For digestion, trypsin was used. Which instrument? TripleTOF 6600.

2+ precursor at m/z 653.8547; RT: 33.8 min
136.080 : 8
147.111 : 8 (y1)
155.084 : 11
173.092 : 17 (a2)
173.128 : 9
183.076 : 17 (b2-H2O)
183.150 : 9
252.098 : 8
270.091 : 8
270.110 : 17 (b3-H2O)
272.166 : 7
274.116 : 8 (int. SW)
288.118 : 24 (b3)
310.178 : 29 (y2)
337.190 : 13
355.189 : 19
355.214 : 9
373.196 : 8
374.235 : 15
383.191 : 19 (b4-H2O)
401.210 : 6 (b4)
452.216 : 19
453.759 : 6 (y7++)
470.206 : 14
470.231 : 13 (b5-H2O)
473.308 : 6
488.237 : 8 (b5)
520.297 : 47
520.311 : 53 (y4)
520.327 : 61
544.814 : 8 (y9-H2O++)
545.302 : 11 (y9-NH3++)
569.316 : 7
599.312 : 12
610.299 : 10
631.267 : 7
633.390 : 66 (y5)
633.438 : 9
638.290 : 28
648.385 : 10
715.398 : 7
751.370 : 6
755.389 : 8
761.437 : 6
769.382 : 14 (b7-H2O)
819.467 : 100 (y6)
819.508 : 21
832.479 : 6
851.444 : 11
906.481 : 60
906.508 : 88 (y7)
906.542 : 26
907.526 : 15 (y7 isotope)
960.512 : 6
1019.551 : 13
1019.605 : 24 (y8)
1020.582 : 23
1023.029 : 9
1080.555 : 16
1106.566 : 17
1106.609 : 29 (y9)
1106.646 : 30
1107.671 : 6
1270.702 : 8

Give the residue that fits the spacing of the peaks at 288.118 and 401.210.
gap=113.092; residue=leucine or isoleucine (L/I); residue mass=113.084

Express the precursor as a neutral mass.
1305.695 Da, from (m/z − 1.00728) × 2.

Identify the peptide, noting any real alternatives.
EASLSWLPIYK
P(correct): 99%

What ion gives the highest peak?
Peak m/z 819.467 -> y6: the last 6 residues (WLPIYK), charge 1+.

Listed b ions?
b3, b4 and b5.

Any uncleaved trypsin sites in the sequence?
It has none.

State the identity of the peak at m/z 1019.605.
It is y8 at m/z 1019.605: the last 8 residues (LSWLPIYK), charge 1+.